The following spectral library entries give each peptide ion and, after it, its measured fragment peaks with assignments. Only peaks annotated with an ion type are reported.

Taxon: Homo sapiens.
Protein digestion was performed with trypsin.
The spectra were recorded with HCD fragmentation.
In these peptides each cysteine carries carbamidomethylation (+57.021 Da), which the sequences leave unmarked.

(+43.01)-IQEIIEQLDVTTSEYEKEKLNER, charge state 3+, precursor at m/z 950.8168
1953.966 8.6 y16+
1840.889 28.5 y15+
1725.855 13.9 y14+
1626.797 60.9 y13+
1525.744 24.3 y12+
1424.700 21.9 y11+
1337.666 13.5 y10+
1283.640 20.2 y21++
1219.625 20.8 y20++ M+1
1219.120 10.3 y20++
1208.623 25.4 y9+
1162.585 70.4 y19++
1153.570 11.2 y19-H2O++
1106.042 60.5 y18++
1097.036 17.5 y18-H2O++
1045.564 16.1 y8+
1041.519 34.2 y17++
1033.009 21.9 y17-NH3++
977.491 36.6 y16++
968.484 5.0 y16-H2O++
920.950 40.6 y15++
916.518 15.3 y7+
863.434 29.8 y14++
813.898 15.6 y13++
788.423 12.7 y6+
712.852 9.2 y11++
659.385 12.9 y5+
640.367 6.7 b5+
531.287 10.2 y4+
527.282 27.2 b4+
486.217 6.4 int EQLD
484.275 9.2 int QEII
418.205 9.0 y3+
414.198 100.0 b3+
397.171 11.3 b3-NH3+
386.203 5.4 a3+
371.192 57.1 int QEI
357.177 8.0 int QLD
353.182 9.9 int QEI-H2O
285.156 55.9 b2+
268.129 9.4 b2-NH3+
258.108 57.1 int QE
243.133 12.7 int EI
242.149 20.7 int QL
240.097 15.5 int QE-H2O
230.113 8.8 int QE-CO
227.175 5.6 int II
215.139 7.0 int EI-CO
175.119 8.3 y1+
157.097 15.0 b1+
129.102 22.7 a1+
How sure: high

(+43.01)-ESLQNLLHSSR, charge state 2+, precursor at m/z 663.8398
1154.622 19.5 y10+
1067.591 14.4 y9+
954.508 90.5 y8+
937.480 24.2 y8-NH3+
826.450 100.0 y7+
728.356 34.4 b6+
712.409 43.8 y6+
655.323 33.6 prec-NH3++
615.268 18.4 b5+
599.324 83.5 y5+
577.816 60.0 y10++
569.303 15.9 y10-NH3++
534.301 21.9 y9++
486.241 96.0 y4+
477.759 15.6 y8++
469.246 23.6 y8-NH3++
373.170 20.7 b3+
355.160 37.9 b3-H2O+
349.182 64.6 y3+
345.176 9.6 a3+
329.182 9.9 int SLQ
262.150 16.7 y2+
260.087 58.3 b2+
243.108 10.8 int QN
242.149 12.0 int LQ
242.076 23.3 b2-H2O+
How sure: high

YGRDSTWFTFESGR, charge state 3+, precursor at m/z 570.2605
843.385 16.1 y7+
696.332 100.0 y6+
680.303 21.6 b6+
652.305 14.8 a6+
595.283 56.8 y5+
448.214 66.8 y4+
319.171 62.5 y3+
249.122 16.7 int FT
221.128 20.9 int FT-CO
175.119 13.8 y1+
159.091 46.1 imm(W)
136.075 18.5 imm(Y)
120.081 69.9 imm(F)
How sure: high

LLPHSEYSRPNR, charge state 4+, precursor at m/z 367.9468
621.793 3.9 y10++
573.272 53.2 y9++
564.766 14.6 y9-NH3++
564.266 14.0 y9-H2O++
504.745 100.0 y8++
496.240 5.3 y8-H2O++ M+1
495.738 4.4 y8-H2O++
461.228 5.6 y7++
414.870 47.0 y10+++
396.705 13.0 y6++
386.216 9.9 y3+
382.519 72.6 y9+++
235.119 51.3 int PH
227.174 6.8 b2+
207.123 13.4 int PH-CO
199.180 71.4 a2+
175.118 5.4 y1+
158.091 2.2 y1-NH3+
136.075 3.9 imm(Y)
110.071 34.7 imm(H)
How sure: high